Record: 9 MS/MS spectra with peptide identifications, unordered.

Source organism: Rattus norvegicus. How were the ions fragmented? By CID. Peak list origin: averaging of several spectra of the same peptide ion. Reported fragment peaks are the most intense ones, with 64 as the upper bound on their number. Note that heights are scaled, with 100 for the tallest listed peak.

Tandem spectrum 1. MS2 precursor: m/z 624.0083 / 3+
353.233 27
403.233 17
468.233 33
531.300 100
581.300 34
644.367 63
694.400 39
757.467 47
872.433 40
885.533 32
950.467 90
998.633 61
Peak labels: 403.23 -> y3, 531.30 -> y4, 644.37 -> y5, 757.47 -> y6, 872.43 -> b7, 885.53 -> y7, 998.63 -> y8
Best candidate: EELLQC[Carbamidomethyl]VLQLIQLDR (confidence 0.90)
Calculated monoisotopic mass: 1869.0030 Da
Backbone bonds with an ion: 6 of 14
Source protein: Branched-chain-amino-acid aminotransferase, cytosolic (Bcat1, P54690)
Residues: 160-174
Organism: Rattus norvegicus
Residues whose order the peaks leave open: E1-V7, L13-R15

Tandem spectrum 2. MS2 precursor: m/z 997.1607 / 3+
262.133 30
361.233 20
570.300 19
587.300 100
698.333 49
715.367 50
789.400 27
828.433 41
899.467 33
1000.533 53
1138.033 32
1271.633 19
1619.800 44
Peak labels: 262.13 -> y2, 570.30 -> b5-H2O, 587.30 -> y5, 698.33 -> y6-NH3, 715.37 -> y6, 789.40 -> b7, 828.43 -> y7, 899.47 -> y8, 1000.53 -> y9, 1271.63 -> b12, 1619.80 -> y14
Best candidate: ETPFLSNPGTNLVFEDEVTALQPEVDK (confidence 0.90)
Calculated monoisotopic mass: 2988.4604 Da
Backbone bonds with an ion: 9 of 26
Source protein: 5'-nucleotidase (Nt5e, P21588)
Residues: 182-208
Organism: Rattus norvegicus
Residues whose order the peaks leave open: E1-N7, P8-L12, F14-V18, P23-V25, D26-K27

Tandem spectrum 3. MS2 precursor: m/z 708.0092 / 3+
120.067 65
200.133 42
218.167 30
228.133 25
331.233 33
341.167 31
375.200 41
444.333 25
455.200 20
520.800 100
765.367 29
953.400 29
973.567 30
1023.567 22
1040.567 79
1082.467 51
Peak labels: 200.13 -> a2, 228.13 -> b2, 331.23 -> y3, 375.20 -> b3, 520.80 -> y10++, 953.40 -> b8, 1023.57 -> y10-NH3, 1040.57 -> y10, 1082.47 -> b9
Best candidate: NLFMQMGMEPNENAAIIAK (confidence 0.90)
Calculated monoisotopic mass: 2121.0057 Da
Backbone bonds with an ion: 5 of 18
Source protein: Neurabin-1 (Ppp1r9a, O35867)
Residues: 68-86
Organism: Rattus norvegicus
Residues whose order the peaks leave open: N1-L2, M4-M8, P10-I16, I17-K19

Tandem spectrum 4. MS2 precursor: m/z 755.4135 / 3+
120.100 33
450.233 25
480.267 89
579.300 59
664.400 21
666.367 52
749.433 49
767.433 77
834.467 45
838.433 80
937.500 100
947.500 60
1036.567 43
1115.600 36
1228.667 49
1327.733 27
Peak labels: 480.27 -> y4, 666.37 -> y6, 749.43 -> prec-H2O+++, 767.43 -> y7, 838.43 -> y8, 937.50 -> y9, 947.50 -> b8, 1036.57 -> y10, 1115.60 -> b10, 1228.67 -> b11, 1327.73 -> b12
Best candidate: FLC[Carbamidomethyl]LGWGLPALVVATSVGFTR (confidence 0.90)
Calculated monoisotopic mass: 2263.2187 Da
Backbone bonds with an ion: 8 of 20
Residues whose order the peaks leave open: F1-L8, P9-A10, S16-V17, G18-R21

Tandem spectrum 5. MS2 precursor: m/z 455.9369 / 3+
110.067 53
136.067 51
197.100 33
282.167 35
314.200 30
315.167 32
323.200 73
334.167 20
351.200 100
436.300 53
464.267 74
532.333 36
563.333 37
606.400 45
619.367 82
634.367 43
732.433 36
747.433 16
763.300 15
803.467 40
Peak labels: 110.07 -> H immonium, 197.10 -> b2-NH3, 282.17 -> b5++, 315.17 -> y3-NH3, 323.20 -> a3, 334.17 -> b3-NH3, 351.20 -> b3, 464.27 -> b4, 563.33 -> b5, 634.37 -> b6, 732.43 -> y7, 747.43 -> b7, 803.47 -> y8
Best candidate: RGHIVAISSIQGK (confidence 0.90)
Calculated monoisotopic mass: 1364.7888 Da
Backbone bonds with an ion: 5 of 12
Source protein: Dehydrogenase/reductase SDR family member 7B (Dhrs7b, Q5RJY4)
Residues: 186-198
Organism: Rattus norvegicus
Residues whose order the peaks leave open: R1-H3, S8-K13

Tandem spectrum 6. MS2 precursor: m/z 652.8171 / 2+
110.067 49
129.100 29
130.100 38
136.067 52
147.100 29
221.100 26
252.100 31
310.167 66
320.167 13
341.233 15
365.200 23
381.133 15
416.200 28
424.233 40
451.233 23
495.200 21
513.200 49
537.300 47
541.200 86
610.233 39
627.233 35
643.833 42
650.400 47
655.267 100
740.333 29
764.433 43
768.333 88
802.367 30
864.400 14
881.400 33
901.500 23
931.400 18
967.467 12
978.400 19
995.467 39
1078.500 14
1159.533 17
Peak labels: 129.10 -> y1-H2O, 310.17 -> y2, 365.20 -> internal-HNI, 424.23 -> y3, 451.23 -> y7++, 537.30 -> y4, 541.20 -> b4, 643.83 -> prec-H2O++, 650.40 -> y5, 655.27 -> b5, 740.33 -> a6, 764.43 -> y6, 768.33 -> b6, 864.40 -> b7-NH3, 881.40 -> b7, 901.50 -> y7, 967.47 -> a8, 978.40 -> b8-NH3, 995.47 -> b8
Best candidate: Q[Gln->pyro-Glu]YEHNIINYK (confidence 0.99)
Calculated monoisotopic mass: 1303.6197 Da
Backbone bonds with an ion: 6 of 9
Residues whose order the peaks leave open: Q1-E3, Y9-K10

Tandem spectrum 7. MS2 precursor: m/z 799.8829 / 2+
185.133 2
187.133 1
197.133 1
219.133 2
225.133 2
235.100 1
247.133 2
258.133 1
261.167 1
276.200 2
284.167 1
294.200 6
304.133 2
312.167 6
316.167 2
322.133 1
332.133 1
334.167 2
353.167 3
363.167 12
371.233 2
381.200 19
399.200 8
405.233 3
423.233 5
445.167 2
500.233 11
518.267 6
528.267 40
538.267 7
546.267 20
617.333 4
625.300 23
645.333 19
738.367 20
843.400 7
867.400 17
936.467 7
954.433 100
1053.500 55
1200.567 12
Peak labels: 197.13 -> a2, 225.13 -> b2, 284.17 -> a3, 312.17 -> b3, 399.20 -> b4, 405.23 -> y3-H2O, 423.23 -> y3, 518.27 -> y9-H2O++, 528.27 -> b5-H2O, 538.27 -> y4, 546.27 -> b5, 617.33 -> a6, 625.30 -> y5, 645.33 -> b6, 738.37 -> y6, 843.40 -> b8-H2O, 867.40 -> y7, 936.47 -> y8-H2O, 954.43 -> y8, 1053.50 -> y9, 1200.57 -> y10
Best candidate: Q[Gln->pyro-Glu]ISSFVSEISDEFK (confidence 0.99)
Calculated monoisotopic mass: 1597.7512 Da
Backbone bonds with an ion: 10 of 13
Source protein: Coatomer subunit gamma-2 (Copg2, D4ABY2)
Residues: 363-376
Organism: Rattus norvegicus
Residues whose order the peaks leave open: Q1-I2, E12-K14

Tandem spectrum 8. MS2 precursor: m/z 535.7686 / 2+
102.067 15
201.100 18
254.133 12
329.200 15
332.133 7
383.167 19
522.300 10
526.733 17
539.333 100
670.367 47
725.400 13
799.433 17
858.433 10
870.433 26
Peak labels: 329.20 -> y3, 332.13 -> internal-AEM, 383.17 -> b4-H2O, 522.30 -> y5-NH3, 539.33 -> y5, 670.37 -> y6, 799.43 -> y7, 870.43 -> y8
Best candidate: EAAEMPLGPR (confidence 0.99)
Calculated monoisotopic mass: 1069.5226 Da
Backbone bonds with an ion: 5 of 9
Residues whose order the peaks leave open: E1-A2, P6-L7, G8-R10

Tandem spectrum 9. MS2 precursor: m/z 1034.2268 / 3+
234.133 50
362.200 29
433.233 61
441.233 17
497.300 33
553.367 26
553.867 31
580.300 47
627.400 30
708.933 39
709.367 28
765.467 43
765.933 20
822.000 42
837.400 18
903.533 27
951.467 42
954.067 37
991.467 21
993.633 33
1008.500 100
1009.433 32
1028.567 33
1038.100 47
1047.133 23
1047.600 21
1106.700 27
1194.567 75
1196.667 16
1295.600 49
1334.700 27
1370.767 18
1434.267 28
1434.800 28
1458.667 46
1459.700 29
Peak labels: 362.20 -> y3, 433.23 -> y4, 497.30 -> b9++, 553.37 -> b5, 553.87 -> b10++, 580.30 -> y5, 627.40 -> b11++, 708.93 -> b12++, 709.37 -> y6, 765.47 -> b13++, 822.00 -> b14++, 837.40 -> y7, 903.53 -> b15++, 951.47 -> y8, 954.07 -> b16++, 991.47 -> y9-NH3, 993.63 -> b9, 1008.50 -> y9, 1028.57 -> prec-NH3+++, 1038.10 -> b17-H2O++, 1047.13 -> b17++, 1106.70 -> b10, 1194.57 -> y10, 1196.67 -> b20++, 1295.60 -> y11, 1334.70 -> b22++, 1434.27 -> b24++, 1458.67 -> y12
Best candidate: ILRVAPPFVLFYLIYTWGNQEFAQSK (confidence 0.99)
Calculated monoisotopic mass: 3099.6586 Da
Backbone bonds with an ion: 17 of 25
Source protein: Cytochrome b-c1 complex subunit 8 (Uqcrq, Q7TQ16)
Residues: 46-71
Organism: Rattus norvegicus
Residues whose order the peaks leave open: I1-A5, P6-V9, S25-K26